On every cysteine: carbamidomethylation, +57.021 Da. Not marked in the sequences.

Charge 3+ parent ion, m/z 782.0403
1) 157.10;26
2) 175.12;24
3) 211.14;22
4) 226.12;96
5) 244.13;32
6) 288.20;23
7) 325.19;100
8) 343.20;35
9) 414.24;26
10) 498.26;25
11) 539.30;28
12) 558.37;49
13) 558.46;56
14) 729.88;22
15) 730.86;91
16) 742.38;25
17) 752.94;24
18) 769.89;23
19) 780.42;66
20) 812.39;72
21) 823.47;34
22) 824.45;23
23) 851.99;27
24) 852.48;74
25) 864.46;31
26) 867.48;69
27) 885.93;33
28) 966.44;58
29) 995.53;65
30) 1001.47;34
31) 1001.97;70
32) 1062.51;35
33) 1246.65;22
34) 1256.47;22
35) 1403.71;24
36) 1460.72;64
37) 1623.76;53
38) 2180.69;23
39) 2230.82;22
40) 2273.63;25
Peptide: [+43.0058]-LSVACFYGGTSYQSQINHIR
Probability correct: 0.99
Formula: C102H154N30O32S | Calculated mass: 2343.1066 Da | Bonds covered: 13 of 19 | Protein match: ATP-dependent RNA helicase DDX50 (DDX50, Q9BQ39) | Position in protein: 238-257 | Protein's organism: Homo sapiens | Observed mass: 2343.099 Da
Marked peaks: 175.12 = y1, 288.20 = y2, 539.30 = y4, 867.48 = y7, 995.53 = y8, 498.26 = y8²⁺, 1403.71 = y12, 1460.72 = y13, 730.86 = y13²⁺, 1623.76 = y14, 812.39 = y14²⁺, 885.93 = y15²⁺, 1001.47 = y17²⁺, 157.10 = b1, 244.13 = b2, 343.20 = b3, 414.24 = b4, 226.12 = b2-H2O, 325.19 = b3-H2O, 1001.97 = y17²⁺+i

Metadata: The specimen is from Homo sapiens. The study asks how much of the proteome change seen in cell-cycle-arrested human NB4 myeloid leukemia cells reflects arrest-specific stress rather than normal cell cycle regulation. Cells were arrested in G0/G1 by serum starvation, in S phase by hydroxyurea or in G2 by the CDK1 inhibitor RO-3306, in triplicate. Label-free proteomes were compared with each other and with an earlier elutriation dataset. Sample conditions: strain: NB4; material: cells; medium: RPMI-1640; method: label-free nanoLC-MS/MS, Q Exactive, Top10 HCD. Digestion of the proteins employed trypsin. These are HCD spectra.